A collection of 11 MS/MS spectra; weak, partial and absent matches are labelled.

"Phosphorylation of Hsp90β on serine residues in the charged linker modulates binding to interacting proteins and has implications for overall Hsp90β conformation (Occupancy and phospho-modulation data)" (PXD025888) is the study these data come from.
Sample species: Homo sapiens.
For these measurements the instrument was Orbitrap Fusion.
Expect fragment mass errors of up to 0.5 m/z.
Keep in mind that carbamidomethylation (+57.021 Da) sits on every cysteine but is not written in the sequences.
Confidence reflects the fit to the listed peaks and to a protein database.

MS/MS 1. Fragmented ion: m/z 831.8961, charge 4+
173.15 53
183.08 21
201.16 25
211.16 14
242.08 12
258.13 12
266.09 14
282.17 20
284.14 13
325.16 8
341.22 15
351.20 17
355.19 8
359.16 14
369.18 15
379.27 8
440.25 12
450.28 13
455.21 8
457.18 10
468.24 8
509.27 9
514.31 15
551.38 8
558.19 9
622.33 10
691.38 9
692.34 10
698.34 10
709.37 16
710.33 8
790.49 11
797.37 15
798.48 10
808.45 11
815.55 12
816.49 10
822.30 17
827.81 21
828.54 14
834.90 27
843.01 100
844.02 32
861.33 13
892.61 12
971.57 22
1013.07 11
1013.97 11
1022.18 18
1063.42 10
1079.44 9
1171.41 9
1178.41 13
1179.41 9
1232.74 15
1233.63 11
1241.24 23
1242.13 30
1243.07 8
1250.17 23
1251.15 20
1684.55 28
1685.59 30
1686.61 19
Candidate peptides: unknown
Observed mass: 3323.555 Da

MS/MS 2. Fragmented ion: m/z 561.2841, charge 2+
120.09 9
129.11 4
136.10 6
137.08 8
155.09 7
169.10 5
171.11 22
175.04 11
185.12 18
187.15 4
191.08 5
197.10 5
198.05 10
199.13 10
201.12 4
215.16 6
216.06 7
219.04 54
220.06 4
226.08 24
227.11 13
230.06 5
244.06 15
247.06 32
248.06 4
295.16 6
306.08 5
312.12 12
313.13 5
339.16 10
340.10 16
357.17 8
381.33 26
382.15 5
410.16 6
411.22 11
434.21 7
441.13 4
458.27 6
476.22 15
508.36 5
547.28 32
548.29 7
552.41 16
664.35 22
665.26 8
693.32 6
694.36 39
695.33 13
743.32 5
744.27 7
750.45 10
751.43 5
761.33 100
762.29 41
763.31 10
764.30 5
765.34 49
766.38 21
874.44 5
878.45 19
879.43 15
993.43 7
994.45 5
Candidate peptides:
1) QDIAFAYQR(+10.01) - 0.99
Mods: a heavy SILAC label on R9
Observed mass: 1120.554 Da
Order not fixed by the main ion series: none
Peak annotations:
F immonium	120.09
Y immonium	136.10
y1	185.12
a2	216.06
b2-H2O	226.08
b2	244.06
y2-H2O	295.16
y2	313.13
b3-H2O	339.16
b3-NH3	340.10
b3	357.17
b4-H2O	410.16
b4-NH3	411.22
y3-H2O	458.27
y3	476.22
y4	547.28
y4 isotope	548.29
parent-H2O^2+	552.41
y5	694.36
y5 isotope	695.33
y6	765.34
y6 isotope	766.38
y7	878.45
y8	993.43
y8 isotope	994.45

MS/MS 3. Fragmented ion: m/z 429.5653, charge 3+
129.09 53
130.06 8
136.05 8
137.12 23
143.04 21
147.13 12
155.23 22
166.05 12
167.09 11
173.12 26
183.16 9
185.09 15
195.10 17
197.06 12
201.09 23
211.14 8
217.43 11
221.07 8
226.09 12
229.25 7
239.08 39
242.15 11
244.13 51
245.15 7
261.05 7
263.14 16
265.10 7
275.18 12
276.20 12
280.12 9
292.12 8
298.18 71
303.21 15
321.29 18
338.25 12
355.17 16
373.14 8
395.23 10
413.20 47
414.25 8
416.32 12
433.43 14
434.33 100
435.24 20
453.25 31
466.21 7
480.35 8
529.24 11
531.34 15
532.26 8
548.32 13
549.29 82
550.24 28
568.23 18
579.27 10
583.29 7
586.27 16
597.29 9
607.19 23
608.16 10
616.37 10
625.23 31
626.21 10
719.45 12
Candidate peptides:
1) HTVDDGLDIR(+10.01)K(+8.01) - 0.99
Mods: a heavy SILAC label on R10 and a heavy SILAC label on K11
Observed mass: 1285.674 Da
Order not fixed by the main ion series: H1-T2
Peak annotations:
y1-H2O	137.12
y1	155.23
a2	211.14
b2-H2O	221.07
b2	239.08
y2-H2O	303.21
y2	321.29
b3	338.25
y3-H2O	416.32
y3	434.33
b4	453.25
y8-H2O^2+	466.21
y4-H2O	531.34
y4	549.29
b5	568.23
b6	625.23
b6 isotope	626.21
y6	719.45

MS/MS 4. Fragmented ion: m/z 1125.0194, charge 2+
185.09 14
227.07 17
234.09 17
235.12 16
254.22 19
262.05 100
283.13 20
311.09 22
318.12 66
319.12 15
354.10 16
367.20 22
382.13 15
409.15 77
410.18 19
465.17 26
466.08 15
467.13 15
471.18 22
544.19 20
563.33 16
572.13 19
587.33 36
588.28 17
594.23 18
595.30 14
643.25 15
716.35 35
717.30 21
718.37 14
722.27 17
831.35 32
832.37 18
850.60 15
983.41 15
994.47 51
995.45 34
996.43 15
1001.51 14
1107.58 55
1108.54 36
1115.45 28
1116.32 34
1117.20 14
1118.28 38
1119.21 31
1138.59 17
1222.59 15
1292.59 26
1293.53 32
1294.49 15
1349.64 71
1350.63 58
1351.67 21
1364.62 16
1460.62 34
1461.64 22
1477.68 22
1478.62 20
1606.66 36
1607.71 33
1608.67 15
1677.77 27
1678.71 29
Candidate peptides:
1) TCFYAEQGGQIYDEGYLVK(+8.01) - 0.99
Mods: a heavy SILAC label on K19
Observed mass: 2248.024 Da
Order not fixed by the main ion series: T1-C2, G9-Q10, G15-Y16, V18-K19
Peak annotations:
a2	234.09
y2	254.22
b2	262.05
y3	367.20
b3	409.15
b3 isotope	410.18
a4	544.19
b4	572.13
y5	587.33
y5 isotope	588.28
b5	643.25
y6	716.35
y6 isotope	717.30
y7	831.35
y7 isotope	832.37
y8	994.47
y8 isotope	995.45
y9	1107.58
y9 isotope	1108.54
parent-H2O^2+	1116.32
y11	1292.59
y12	1349.64
y12 isotope	1350.63
y13-NH3	1460.62
y13-NH3 isotope	1461.64
y13	1477.68
y13 isotope	1478.62
y14	1606.66
y14 isotope	1607.71
y15	1677.77
y15 isotope	1678.71

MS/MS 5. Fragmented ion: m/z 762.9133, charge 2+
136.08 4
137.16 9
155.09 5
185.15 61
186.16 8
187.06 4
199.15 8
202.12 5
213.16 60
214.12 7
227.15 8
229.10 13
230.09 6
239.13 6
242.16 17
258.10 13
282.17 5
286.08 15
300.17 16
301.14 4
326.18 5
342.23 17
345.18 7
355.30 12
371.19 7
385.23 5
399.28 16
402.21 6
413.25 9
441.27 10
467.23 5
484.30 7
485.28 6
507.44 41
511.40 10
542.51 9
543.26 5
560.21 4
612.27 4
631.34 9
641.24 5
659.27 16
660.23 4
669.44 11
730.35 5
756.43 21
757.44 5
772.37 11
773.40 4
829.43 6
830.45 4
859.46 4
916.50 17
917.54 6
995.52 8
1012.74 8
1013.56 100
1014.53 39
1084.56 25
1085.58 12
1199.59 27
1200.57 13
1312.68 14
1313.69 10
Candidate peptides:
1) VLLDAPCSGTGVISK(+8.01) - 0.99
Mods: a heavy SILAC label on K15
Observed mass: 1523.812 Da
Order not fixed by the main ion series: V1-L2, G11-V12
Peak annotations:
y1-H2O	137.16
y1	155.09
a2	185.15
b2	213.16
y2	242.16
y3	355.30
a4	413.25
b4	441.27
a5	484.30
y10^2+	507.44
y5	511.40
y6	612.27
y7	669.44
y8	756.43
y8 isotope	757.44
y9	916.50
y9 isotope	917.54
y10-H2O	995.52
y10	1013.56
y11	1084.56
y11 isotope	1085.58
y12	1199.59
y12 isotope	1200.57
y13	1312.68
y13 isotope	1313.69

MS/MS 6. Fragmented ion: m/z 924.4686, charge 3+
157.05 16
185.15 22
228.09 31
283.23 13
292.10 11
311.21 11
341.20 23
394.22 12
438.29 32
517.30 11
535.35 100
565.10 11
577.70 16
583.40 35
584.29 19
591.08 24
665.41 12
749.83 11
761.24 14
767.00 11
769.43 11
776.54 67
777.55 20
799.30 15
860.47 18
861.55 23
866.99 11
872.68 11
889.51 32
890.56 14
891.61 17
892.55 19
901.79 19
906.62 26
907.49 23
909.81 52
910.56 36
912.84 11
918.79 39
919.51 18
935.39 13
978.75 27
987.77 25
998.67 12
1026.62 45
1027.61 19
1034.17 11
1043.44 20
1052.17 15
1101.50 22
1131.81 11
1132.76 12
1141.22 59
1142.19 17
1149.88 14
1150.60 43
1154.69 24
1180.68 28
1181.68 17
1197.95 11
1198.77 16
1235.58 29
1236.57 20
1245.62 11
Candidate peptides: no peptide assigned
Observed mass: 2770.384 Da

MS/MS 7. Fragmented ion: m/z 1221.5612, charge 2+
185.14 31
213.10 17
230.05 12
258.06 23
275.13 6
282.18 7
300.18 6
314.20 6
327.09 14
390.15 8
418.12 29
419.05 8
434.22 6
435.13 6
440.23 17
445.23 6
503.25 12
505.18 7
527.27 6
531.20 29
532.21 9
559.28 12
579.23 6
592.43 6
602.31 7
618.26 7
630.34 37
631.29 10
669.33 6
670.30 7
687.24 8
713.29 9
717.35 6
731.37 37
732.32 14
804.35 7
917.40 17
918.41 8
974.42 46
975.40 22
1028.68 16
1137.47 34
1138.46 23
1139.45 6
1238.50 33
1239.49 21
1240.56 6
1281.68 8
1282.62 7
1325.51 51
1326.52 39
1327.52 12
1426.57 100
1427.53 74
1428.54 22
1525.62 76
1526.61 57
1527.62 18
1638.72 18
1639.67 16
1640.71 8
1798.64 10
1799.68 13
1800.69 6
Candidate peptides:
1) LVSSPCCIVTSTYGWTANMER(+10.01) - 0.99
Mods: a heavy SILAC label on R21
Observed mass: 2441.108 Da
Order not fixed by the main ion series: L1-V2, P5-C6, G14-W15, E20-R21
Peak annotations:
a2 or y1	185.14
b2	213.10
b3-H2O	282.18
b3	300.18
y2	314.20
y3	445.23
y4	559.28
y5	630.34
y5 isotope	631.29
y6-H2O	713.29
y6	731.37
y6 isotope	732.32
b7	804.35
y7 or b8	917.40
y8	974.42
y8 isotope	975.40
y17^2+	1028.68
y9	1137.47
y9 isotope	1138.46
y10	1238.50
y10 isotope	1239.49
y11	1325.51
y11 isotope	1326.52
y12	1426.57
y12 isotope	1427.53
y13	1525.62
y13 isotope	1526.61
y14	1638.72
y14 isotope	1639.67
y15	1798.64
y15 isotope	1799.68

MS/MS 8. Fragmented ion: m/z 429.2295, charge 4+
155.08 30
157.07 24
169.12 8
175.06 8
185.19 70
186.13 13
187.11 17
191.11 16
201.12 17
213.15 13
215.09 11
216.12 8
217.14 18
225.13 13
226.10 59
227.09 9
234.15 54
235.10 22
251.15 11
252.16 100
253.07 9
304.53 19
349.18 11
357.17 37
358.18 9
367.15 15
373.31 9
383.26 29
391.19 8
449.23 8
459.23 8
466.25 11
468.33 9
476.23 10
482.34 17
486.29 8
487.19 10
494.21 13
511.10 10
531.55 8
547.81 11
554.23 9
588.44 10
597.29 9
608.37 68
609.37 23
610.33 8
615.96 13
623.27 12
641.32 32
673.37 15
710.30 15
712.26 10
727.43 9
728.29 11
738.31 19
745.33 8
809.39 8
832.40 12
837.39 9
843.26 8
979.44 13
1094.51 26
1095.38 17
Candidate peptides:
1) GVIVDK(+8.01)DFSHPQMPK(+8.01) - 0.99
Mods: a heavy SILAC label on K6 and a heavy SILAC label on K15
Observed mass: 1712.889 Da
Order not fixed by the main ion series: G1-V2, I3-V4, P11-Q12
Peak annotations:
y1	155.08
b2	157.07
b4^2+	185.19
y2-H2O	234.15
y2	252.16
y6^2+	373.31
y3	383.26
b5-H2O	466.25
y4-NH3	494.21
y9^2+	547.81
b10^2+	554.23
y5	608.37
y5 isotope	609.37
y10^2+	615.96
y11^2+	673.37
y6	745.33
y7	832.40
y8	979.44
y9	1094.51
y9 isotope	1095.38

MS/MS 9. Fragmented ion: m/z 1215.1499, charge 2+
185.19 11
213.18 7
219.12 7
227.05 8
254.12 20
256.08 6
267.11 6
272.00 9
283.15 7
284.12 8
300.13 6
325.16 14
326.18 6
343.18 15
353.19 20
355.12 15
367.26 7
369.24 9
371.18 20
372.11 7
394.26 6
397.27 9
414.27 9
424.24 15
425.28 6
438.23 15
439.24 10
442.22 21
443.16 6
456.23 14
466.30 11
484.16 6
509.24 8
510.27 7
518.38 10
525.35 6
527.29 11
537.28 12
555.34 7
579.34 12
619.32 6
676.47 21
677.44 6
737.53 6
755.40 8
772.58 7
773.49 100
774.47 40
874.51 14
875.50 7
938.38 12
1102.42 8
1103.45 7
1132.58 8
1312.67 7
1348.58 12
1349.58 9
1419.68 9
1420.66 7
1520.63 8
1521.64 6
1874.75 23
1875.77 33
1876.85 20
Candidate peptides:
1) ASLVALPEQTASEEETPPPLLTK(+8.01) - 0.99
Mods: a heavy SILAC label on K23
Observed mass: 2428.285 Da
Order not fixed by the main ion series: A1-L3, P7-Q9, S12-E13, P19-L20, T22-K23
Peak annotations:
b3-H2O	254.12
y2	256.08
b3	272.00
a4	343.18
b4-H2O	353.19
y3	369.24
b4	371.18
b4 isotope	372.11
a5	414.27
b5-H2O	424.24
b5	442.22
b5 isotope	443.16
a6	527.29
b6-H2O	537.28
b6	555.34
y5	579.34
y6	676.47
y6 isotope	677.44
y7-H2O	755.40
y7	773.49
y7 isotope	774.47
y8	874.51
y8 isotope	875.50
y17^2+	938.38
y10	1132.58
y12	1348.58
y12 isotope	1349.58
y13	1419.68
y13 isotope	1420.66
y14	1520.63
y14 isotope	1521.64

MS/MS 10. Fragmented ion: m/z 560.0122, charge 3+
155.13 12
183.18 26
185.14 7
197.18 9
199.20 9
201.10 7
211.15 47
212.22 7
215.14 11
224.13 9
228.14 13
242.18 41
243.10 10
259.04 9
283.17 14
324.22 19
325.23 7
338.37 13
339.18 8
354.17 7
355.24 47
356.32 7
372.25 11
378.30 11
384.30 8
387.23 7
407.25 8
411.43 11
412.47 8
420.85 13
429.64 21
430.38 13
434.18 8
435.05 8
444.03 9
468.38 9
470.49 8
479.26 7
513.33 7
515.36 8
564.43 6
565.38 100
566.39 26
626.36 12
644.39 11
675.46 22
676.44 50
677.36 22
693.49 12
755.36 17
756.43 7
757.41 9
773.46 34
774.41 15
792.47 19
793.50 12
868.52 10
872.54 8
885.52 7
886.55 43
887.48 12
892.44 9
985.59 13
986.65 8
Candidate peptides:
1) K(+8.01)K(+8.01)ELEEIVQPIISK(+8.01) - 0.99
Mods: a heavy SILAC label on K1, a heavy SILAC label on K2 and a heavy SILAC label on K14
Observed mass: 1677.015 Da
Order not fixed by the main ion series: K1-L4
Peak annotations:
y1	155.13
y2-H2O	224.13
y2	242.18
y5^2+	283.17
y3	355.24
y3 isotope	356.32
b3-H2O	384.30
b6^2+	387.23
b7^2+	444.03
y4	468.38
b4	515.36
y5	565.38
y5 isotope	566.39
b5-H2O	626.36
b5	644.39
y6-H2O	675.46
y6-NH3	676.44
y6-NH3 isotope	677.36
y6	693.49
b6-H2O	755.36
b6	773.46
b6 isotope	774.41
y7	792.47
y7 isotope	793.50
b7-H2O	868.52
b7	886.55
b7 isotope	887.48
b8	985.59
b8 isotope	986.65

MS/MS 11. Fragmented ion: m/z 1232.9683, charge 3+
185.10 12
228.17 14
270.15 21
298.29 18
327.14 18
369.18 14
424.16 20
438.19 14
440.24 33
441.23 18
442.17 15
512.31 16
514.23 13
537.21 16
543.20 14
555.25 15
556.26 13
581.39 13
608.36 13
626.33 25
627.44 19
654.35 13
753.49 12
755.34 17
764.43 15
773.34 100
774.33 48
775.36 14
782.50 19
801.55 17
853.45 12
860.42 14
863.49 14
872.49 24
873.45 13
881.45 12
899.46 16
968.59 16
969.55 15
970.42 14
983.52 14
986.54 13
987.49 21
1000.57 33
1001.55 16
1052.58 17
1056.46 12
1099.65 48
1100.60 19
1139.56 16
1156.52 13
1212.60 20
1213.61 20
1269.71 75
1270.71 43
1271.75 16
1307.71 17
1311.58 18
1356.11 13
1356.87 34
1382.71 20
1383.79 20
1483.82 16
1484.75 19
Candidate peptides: no confident match
Observed mass: 3695.883 Da